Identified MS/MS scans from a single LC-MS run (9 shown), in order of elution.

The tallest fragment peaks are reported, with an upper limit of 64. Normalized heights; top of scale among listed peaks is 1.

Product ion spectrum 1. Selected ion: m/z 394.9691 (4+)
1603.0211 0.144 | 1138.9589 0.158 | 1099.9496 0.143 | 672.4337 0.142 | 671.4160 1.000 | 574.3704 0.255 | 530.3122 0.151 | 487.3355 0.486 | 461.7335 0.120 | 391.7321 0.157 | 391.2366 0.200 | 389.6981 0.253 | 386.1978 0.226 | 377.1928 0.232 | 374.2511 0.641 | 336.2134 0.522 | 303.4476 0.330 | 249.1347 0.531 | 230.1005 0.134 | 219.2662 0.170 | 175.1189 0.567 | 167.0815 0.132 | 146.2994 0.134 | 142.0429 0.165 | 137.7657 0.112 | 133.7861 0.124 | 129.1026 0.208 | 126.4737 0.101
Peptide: KHQPTADQPSLAKR
Assignment confidence: highly likely, 90%
Not ruled out: none
Error: -0.5 ppm
Fragment annotation:
1603.0211 0.144 <unknown> | 1138.9589 0.158 <unknown> | 1099.9496 0.143 <unknown> | 672.4337 0.142 <unknown> | 671.4160 1.000 <y6> | 574.3704 0.255 <y5> | 530.3122 0.151 <unknown> | 487.3355 0.486 <y4> | 461.7335 0.120 <unknown> | 391.7321 0.157 <y7-NH3²⁺> | 391.2366 0.200 <y7-H2O²⁺> | 389.6981 0.253 <b7²⁺> | 386.1978 0.226 <unknown> | 377.1928 0.232 <b3-NH3> | 374.2511 0.641 <y3> | 336.2134 0.522 <y6²⁺> | 303.4476 0.330 <unknown> | 249.1347 0.531 <b2-NH3> | 230.1005 0.134 <unknown> | 219.2662 0.170 <unknown> | 175.1189 0.567 <y1> | 167.0815 0.132 <unknown> | 146.2994 0.134 <unknown> | 142.0429 0.165 <unknown> | 137.7657 0.112 <unknown> | 133.7861 0.124 <unknown> | 129.1026 0.208 <unknown> | 126.4737 0.101 <unknown>

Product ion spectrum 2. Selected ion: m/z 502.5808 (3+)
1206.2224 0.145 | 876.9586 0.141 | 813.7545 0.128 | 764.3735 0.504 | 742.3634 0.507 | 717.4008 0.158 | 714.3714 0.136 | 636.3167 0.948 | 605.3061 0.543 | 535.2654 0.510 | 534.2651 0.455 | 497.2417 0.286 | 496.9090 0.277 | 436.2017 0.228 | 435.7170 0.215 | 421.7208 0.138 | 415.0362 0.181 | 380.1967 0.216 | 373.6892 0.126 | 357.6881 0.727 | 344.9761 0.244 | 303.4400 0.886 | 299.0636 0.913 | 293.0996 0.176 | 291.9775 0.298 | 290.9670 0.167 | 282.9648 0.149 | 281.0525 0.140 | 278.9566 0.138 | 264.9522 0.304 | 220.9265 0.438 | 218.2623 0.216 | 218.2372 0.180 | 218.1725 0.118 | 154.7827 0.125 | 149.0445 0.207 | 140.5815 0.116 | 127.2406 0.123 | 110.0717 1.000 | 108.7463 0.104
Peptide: FRTEAHQTVTC[Carbamidomethyl]R
Assignment confidence: almost certain, 99%
Not ruled out: none
Error: +0.1 ppm
Fragment annotation:
1206.2224 0.145 <unknown> | 876.9586 0.141 <unknown> | 813.7545 0.128 <unknown> | 764.3735 0.504 <y6> | 742.3634 0.507 <b6> | 717.4008 0.158 <unknown> | 714.3714 0.136 <a6> | 636.3167 0.948 <y5> | 605.3061 0.543 <b5> | 535.2654 0.510 <y4> | 534.2651 0.455 <b4> | 497.2417 0.286 <parent-NH3³⁺ M+1> | 496.9090 0.277 <parent-NH3³⁺> | 436.2017 0.228 <y3> | 435.7170 0.215 <b7²⁺> | 421.7208 0.138 <unknown> | 415.0362 0.181 <unknown> | 380.1967 0.216 <unknown> | 373.6892 0.126 <y6-H2O²⁺> | 357.6881 0.727 <unknown> | 344.9761 0.244 <unknown> | 303.4400 0.886 <unknown> | 299.0636 0.913 <unknown> | 293.0996 0.176 <unknown> | 291.9775 0.298 <unknown> | 290.9670 0.167 <unknown> | 282.9648 0.149 <unknown> | 281.0525 0.140 <unknown> | 278.9566 0.138 <unknown> | 264.9522 0.304 <unknown> | 220.9265 0.438 <unknown> | 218.2623 0.216 <unknown> | 218.2372 0.180 <unknown> | 218.1725 0.118 <unknown> | 154.7827 0.125 <unknown> | 149.0445 0.207 <unknown> | 140.5815 0.116 <unknown> | 127.2406 0.123 <unknown> | 110.0717 1.000 <Imm-H> | 108.7463 0.104 <unknown>

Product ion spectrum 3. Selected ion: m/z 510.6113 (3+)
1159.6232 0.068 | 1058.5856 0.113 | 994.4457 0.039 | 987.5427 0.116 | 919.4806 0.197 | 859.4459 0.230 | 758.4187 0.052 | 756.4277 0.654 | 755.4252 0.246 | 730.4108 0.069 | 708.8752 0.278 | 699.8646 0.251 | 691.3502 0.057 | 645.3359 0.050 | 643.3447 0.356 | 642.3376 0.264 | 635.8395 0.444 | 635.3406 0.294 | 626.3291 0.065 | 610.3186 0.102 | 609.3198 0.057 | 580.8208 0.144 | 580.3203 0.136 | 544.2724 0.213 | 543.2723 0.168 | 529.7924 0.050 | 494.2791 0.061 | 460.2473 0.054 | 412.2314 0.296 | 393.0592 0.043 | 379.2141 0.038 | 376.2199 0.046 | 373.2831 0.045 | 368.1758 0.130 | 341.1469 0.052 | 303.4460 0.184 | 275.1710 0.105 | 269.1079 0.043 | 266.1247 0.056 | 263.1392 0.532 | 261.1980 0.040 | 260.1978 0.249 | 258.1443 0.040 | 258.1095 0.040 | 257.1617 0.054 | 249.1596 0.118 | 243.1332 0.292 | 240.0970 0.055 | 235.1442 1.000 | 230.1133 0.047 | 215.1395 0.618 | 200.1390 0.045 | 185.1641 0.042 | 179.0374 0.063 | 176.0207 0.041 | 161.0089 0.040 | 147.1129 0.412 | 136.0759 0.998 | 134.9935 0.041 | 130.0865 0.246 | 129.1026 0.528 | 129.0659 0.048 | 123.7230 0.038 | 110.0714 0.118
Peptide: IEQTAKENNELLK
Assignment confidence: almost certain, 99%
Not ruled out: none
Error: +1.6 ppm
Fragment annotation:
1159.6232 0.068 <y10> | 1058.5856 0.113 <y9> | 994.4457 0.039 <unknown> | 987.5427 0.116 <y8> | 919.4806 0.197 <unknown> | 859.4459 0.230 <y7> | 758.4187 0.052 <unknown> | 756.4277 0.654 <unknown> | 755.4252 0.246 <unknown> | 730.4108 0.069 <y6> | 708.8752 0.278 <y12²⁺> | 699.8646 0.251 <y12-H2O²⁺> | 691.3502 0.057 <unknown> | 645.3359 0.050 <unknown> | 643.3447 0.356 <unknown> | 642.3376 0.264 <unknown> | 635.8395 0.444 <y11-NH3²⁺> | 635.3406 0.294 <y11-H2O²⁺> | 626.3291 0.065 <unknown> | 610.3186 0.102 <unknown> | 609.3198 0.057 <unknown> | 580.8208 0.144 <y10²⁺ M+1> | 580.3203 0.136 <y10²⁺> | 544.2724 0.213 <unknown> | 543.2723 0.168 <b5> | 529.7924 0.050 <y9²⁺> | 494.2791 0.061 <y8²⁺> | 460.2473 0.054 <unknown> | 412.2314 0.296 <unknown> | 393.0592 0.043 <unknown> | 379.2141 0.038 <unknown> | 376.2199 0.046 <unknown> | 373.2831 0.045 <y3> | 368.1758 0.130 <unknown> | 341.1469 0.052 <unknown> | 303.4460 0.184 <unknown> | 275.1710 0.105 <unknown> | 269.1079 0.043 <unknown> | 266.1247 0.056 <unknown> | 263.1392 0.532 <unknown> | 261.1980 0.040 <unknown> | 260.1978 0.249 <y2> | 258.1443 0.040 <unknown> | 258.1095 0.040 <unknown> | 257.1617 0.054 <unknown> | 249.1596 0.118 <unknown> | 243.1332 0.292 <b2> | 240.0970 0.055 <unknown> | 235.1442 1.000 <unknown> | 230.1133 0.047 <unknown> | 215.1395 0.618 <a2> | 200.1390 0.045 <unknown> | 185.1641 0.042 <unknown> | 179.0374 0.063 <unknown> | 176.0207 0.041 <unknown> | 161.0089 0.040 <unknown> | 147.1129 0.412 <y1> | 136.0759 0.998 <unknown> | 134.9935 0.041 <unknown> | 130.0865 0.246 <y1-NH3> | 129.1026 0.528 <y1-H2O> | 129.0659 0.048 <unknown> | 123.7230 0.038 <unknown> | 110.0714 0.118 <unknown>

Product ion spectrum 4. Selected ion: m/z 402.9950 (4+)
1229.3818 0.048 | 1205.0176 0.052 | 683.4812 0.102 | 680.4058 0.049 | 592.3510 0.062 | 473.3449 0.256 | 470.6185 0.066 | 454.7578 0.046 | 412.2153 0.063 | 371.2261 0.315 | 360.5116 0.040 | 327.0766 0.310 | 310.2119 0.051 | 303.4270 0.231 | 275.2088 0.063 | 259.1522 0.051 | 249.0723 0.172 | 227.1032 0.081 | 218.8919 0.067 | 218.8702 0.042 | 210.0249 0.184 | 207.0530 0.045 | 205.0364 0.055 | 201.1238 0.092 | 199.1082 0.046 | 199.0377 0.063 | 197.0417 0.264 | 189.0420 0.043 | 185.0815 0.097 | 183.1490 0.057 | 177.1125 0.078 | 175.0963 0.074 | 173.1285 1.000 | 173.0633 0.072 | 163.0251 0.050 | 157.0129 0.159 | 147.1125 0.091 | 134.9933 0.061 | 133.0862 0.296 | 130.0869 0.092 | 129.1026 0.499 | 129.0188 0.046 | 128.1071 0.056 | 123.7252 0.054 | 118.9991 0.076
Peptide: TVPEEKIEPIVVKK
Assignment confidence: highly likely, 90%
Not ruled out: none
Error: +0.7 ppm
Fragment annotation:
1229.3818 0.048 <unknown> | 1205.0176 0.052 <unknown> | 683.4812 0.102 <y6> | 680.4058 0.049 <unknown> | 592.3510 0.062 <unknown> | 473.3449 0.256 <y4> | 470.6185 0.066 <unknown> | 454.7578 0.046 <unknown> | 412.2153 0.063 <unknown> | 371.2261 0.315 <internal EKI> | 360.5116 0.040 <unknown> | 327.0766 0.310 <unknown> | 310.2119 0.051 <internal PIV> | 303.4270 0.231 <unknown> | 275.2088 0.063 <y2> | 259.1522 0.051 <unknown> | 249.0723 0.172 <unknown> | 227.1032 0.081 <unknown> | 218.8919 0.067 <unknown> | 218.8702 0.042 <unknown> | 210.0249 0.184 <unknown> | 207.0530 0.045 <unknown> | 205.0364 0.055 <unknown> | 201.1238 0.092 <b2> | 199.1082 0.046 <unknown> | 199.0377 0.063 <unknown> | 197.0417 0.264 <unknown> | 189.0420 0.043 <unknown> | 185.0815 0.097 <unknown> | 183.1490 0.057 <unknown> | 177.1125 0.078 <unknown> | 175.0963 0.074 <unknown> | 173.1285 1.000 <a2> | 173.0633 0.072 <unknown> | 163.0251 0.050 <unknown> | 157.0129 0.159 <unknown> | 147.1125 0.091 <y1> | 134.9933 0.061 <unknown> | 133.0862 0.296 <unknown> | 130.0869 0.092 <y1-NH3> | 129.1026 0.499 <y1-H2O> | 129.0188 0.046 <unknown> | 128.1071 0.056 <unknown> | 123.7252 0.054 <unknown> | 118.9991 0.076 <unknown>

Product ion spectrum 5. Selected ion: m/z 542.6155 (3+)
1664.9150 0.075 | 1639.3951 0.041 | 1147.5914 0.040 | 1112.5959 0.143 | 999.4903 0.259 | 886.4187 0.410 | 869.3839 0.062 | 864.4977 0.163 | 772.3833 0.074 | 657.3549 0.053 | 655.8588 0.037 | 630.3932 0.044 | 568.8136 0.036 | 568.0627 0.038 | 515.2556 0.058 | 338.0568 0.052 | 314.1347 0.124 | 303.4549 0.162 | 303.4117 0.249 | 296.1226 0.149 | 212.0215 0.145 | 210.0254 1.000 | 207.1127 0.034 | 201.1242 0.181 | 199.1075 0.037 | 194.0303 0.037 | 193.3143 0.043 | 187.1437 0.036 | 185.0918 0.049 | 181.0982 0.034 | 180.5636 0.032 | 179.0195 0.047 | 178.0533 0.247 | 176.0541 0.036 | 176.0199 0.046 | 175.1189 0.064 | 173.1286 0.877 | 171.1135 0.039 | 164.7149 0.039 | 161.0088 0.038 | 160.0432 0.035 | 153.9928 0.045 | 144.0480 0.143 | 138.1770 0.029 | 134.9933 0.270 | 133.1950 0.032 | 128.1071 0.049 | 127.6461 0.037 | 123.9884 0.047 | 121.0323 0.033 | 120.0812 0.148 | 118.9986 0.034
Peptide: SIDPTLINDTMHLR
Assignment confidence: almost certain, 99%
Not ruled out: none
Error: +0.2 ppm
Fragment annotation:
1664.9150 0.075 <unknown> | 1639.3951 0.041 <unknown> | 1147.5914 0.040 <unknown> | 1112.5959 0.143 <y9> | 999.4903 0.259 <y8> | 886.4187 0.410 <y7> | 869.3839 0.062 <y7-NH3> | 864.4977 0.163 <unknown> | 772.3833 0.074 <y6> | 657.3549 0.053 <y5> | 655.8588 0.037 <y11²⁺> | 630.3932 0.044 <unknown> | 568.8136 0.036 <unknown> | 568.0627 0.038 <unknown> | 515.2556 0.058 <unknown> | 338.0568 0.052 <unknown> | 314.1347 0.124 <internal DPT> | 303.4549 0.162 <unknown> | 303.4117 0.249 <unknown> | 296.1226 0.149 <unknown> | 212.0215 0.145 <unknown> | 210.0254 1.000 <unknown> | 207.1127 0.034 <unknown> | 201.1242 0.181 <b2> | 199.1075 0.037 <unknown> | 194.0303 0.037 <unknown> | 193.3143 0.043 <unknown> | 187.1437 0.036 <unknown> | 185.0918 0.049 <unknown> | 181.0982 0.034 <unknown> | 180.5636 0.032 <unknown> | 179.0195 0.047 <unknown> | 178.0533 0.247 <unknown> | 176.0541 0.036 <unknown> | 176.0199 0.046 <unknown> | 175.1189 0.064 <y1> | 173.1286 0.877 <a2> | 171.1135 0.039 <unknown> | 164.7149 0.039 <unknown> | 161.0088 0.038 <unknown> | 160.0432 0.035 <unknown> | 153.9928 0.045 <unknown> | 144.0480 0.143 <unknown> | 138.1770 0.029 <unknown> | 134.9933 0.270 <unknown> | 133.1950 0.032 <unknown> | 128.1071 0.049 <unknown> | 127.6461 0.037 <unknown> | 123.9884 0.047 <unknown> | 121.0323 0.033 <unknown> | 120.0812 0.148 <unknown> | 118.9986 0.034 <unknown>

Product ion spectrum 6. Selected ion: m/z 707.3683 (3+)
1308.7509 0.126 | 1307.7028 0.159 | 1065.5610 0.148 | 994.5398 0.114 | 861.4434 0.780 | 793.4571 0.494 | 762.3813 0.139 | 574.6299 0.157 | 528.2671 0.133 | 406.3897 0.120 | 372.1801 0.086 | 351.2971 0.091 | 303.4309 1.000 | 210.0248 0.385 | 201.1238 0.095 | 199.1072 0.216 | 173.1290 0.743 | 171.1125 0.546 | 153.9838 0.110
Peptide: SLPTPTSELEASNPLHDIAK
Assignment confidence: highly likely, 90%
Not ruled out: none
Error: +1.6 ppm
Fragment annotation:
1308.7509 0.126 <unknown> | 1307.7028 0.159 <y12> | 1065.5610 0.148 <y10> | 994.5398 0.114 <y9> | 861.4434 0.780 <y16²⁺> | 793.4571 0.494 <y7> | 762.3813 0.139 <y14²⁺> | 574.6299 0.157 <unknown> | 528.2671 0.133 <internal PTSEL> | 406.3897 0.120 <unknown> | 372.1801 0.086 <internal ELE> | 351.2971 0.091 <unknown> | 303.4309 1.000 <unknown> | 210.0248 0.385 <unknown> | 201.1238 0.095 <b2> | 199.1072 0.216 <internal PT> | 173.1290 0.743 <a2> | 171.1125 0.546 <internal PT-CO> | 153.9838 0.110 <unknown>

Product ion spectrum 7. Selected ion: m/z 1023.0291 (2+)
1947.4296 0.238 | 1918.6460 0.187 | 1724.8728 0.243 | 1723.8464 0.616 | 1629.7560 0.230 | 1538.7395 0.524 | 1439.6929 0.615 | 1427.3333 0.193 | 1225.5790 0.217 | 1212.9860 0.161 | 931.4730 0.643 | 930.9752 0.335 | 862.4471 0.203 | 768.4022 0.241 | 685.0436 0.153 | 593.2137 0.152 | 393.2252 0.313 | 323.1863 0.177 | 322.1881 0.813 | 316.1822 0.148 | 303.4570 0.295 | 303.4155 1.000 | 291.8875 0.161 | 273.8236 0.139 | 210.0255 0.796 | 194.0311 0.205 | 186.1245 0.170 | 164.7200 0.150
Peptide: IAHGKVDVNEVDLFDAFR
Assignment confidence: highly likely, 90%
Not ruled out: none
Error: +2.9 ppm
Fragment annotation:
1947.4296 0.238 <unknown> | 1918.6460 0.187 <unknown> | 1724.8728 0.243 <unknown> | 1723.8464 0.616 <b16> | 1629.7560 0.230 <unknown> | 1538.7395 0.524 <y13> | 1439.6929 0.615 <y12> | 1427.3333 0.193 <unknown> | 1225.5790 0.217 <y10> | 1212.9860 0.161 <unknown> | 931.4730 0.643 <y16²⁺ M+1> | 930.9752 0.335 <y16²⁺> | 862.4471 0.203 <b16²⁺> | 768.4022 0.241 <y6> | 685.0436 0.153 <unknown> | 593.2137 0.152 <unknown> | 393.2252 0.313 <y3> | 323.1863 0.177 <unknown> | 322.1881 0.813 <b3> | 316.1822 0.148 <unknown> | 303.4570 0.295 <unknown> | 303.4155 1.000 <unknown> | 291.8875 0.161 <unknown> | 273.8236 0.139 <unknown> | 210.0255 0.796 <unknown> | 194.0311 0.205 <unknown> | 186.1245 0.170 <internal GK> | 164.7200 0.150 <unknown>

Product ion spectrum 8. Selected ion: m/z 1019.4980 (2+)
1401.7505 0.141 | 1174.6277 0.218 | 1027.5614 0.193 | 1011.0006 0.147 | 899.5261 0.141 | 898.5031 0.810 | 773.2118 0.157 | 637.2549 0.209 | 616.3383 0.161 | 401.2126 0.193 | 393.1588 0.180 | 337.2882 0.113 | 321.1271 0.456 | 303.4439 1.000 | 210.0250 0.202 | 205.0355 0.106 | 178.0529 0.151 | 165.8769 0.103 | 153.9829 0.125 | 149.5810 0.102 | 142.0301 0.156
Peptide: [Acetyl]-MFMNANLFEPGKSKPER
Assignment confidence: highly likely, 90%
Not ruled out: none
Error: +0.1 ppm
Fragment annotation:
1401.7505 0.141 <y12> | 1174.6277 0.218 <y10> | 1027.5614 0.193 <y9> | 1011.0006 0.147 <parent-NH3²⁺> | 899.5261 0.141 <unknown> | 898.5031 0.810 <y8> | 773.2118 0.157 <unknown> | 637.2549 0.209 <b5> | 616.3383 0.161 <y5> | 401.2126 0.193 <y3> | 393.1588 0.180 <internal FMN> | 337.2882 0.113 <unknown> | 321.1271 0.456 <b2> | 303.4439 1.000 <unknown> | 210.0250 0.202 <unknown> | 205.0355 0.106 <unknown> | 178.0529 0.151 <unknown> | 165.8769 0.103 <unknown> | 153.9829 0.125 <unknown> | 149.5810 0.102 <unknown> | 142.0301 0.156 <unknown>

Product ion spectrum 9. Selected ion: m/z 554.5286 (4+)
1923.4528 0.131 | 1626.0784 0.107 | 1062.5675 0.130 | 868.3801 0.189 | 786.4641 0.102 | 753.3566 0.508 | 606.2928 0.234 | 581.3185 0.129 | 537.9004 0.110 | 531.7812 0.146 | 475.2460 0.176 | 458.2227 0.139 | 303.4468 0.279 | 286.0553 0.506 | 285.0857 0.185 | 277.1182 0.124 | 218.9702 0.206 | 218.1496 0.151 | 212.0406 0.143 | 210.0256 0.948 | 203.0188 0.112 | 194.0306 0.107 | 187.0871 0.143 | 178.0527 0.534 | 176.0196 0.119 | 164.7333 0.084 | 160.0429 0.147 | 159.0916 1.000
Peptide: KKPSPFTFEVWDFMQEAK
Assignment confidence: highly likely, 90%
Not ruled out: none
Error: +1.5 ppm
Fragment annotation:
1923.4528 0.131 <unknown> | 1626.0784 0.107 <unknown> | 1062.5675 0.130 <b9> | 868.3801 0.189 <y7> | 786.4641 0.102 <b7> | 753.3566 0.508 <y6> | 606.2928 0.234 <y5> | 581.3185 0.129 <b10²⁺> | 537.9004 0.110 <unknown> | 531.7812 0.146 <b9²⁺> | 475.2460 0.176 <y4> | 458.2227 0.139 <y4-NH3> | 303.4468 0.279 <unknown> | 286.0553 0.506 <unknown> | 285.0857 0.185 <unknown> | 277.1182 0.124 <internal FE> | 218.9702 0.206 <unknown> | 218.1496 0.151 <y2> | 212.0406 0.143 <unknown> | 210.0256 0.948 <unknown> | 203.0188 0.112 <unknown> | 194.0306 0.107 <unknown> | 187.0871 0.143 <unknown> | 178.0527 0.534 <unknown> | 176.0196 0.119 <unknown> | 164.7333 0.084 <unknown> | 160.0429 0.147 <unknown> | 159.0916 1.000 <Imm-W>

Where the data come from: The sample material stems from Drosophila virilis. Sample conditions: treatment: FLAG-only control pull-down; extract: anti-FLAG affinity purification, on-bead tryptic digest. The digestion used trypsin. Instrument and fragmentation method: Q Exactive HF, HCD.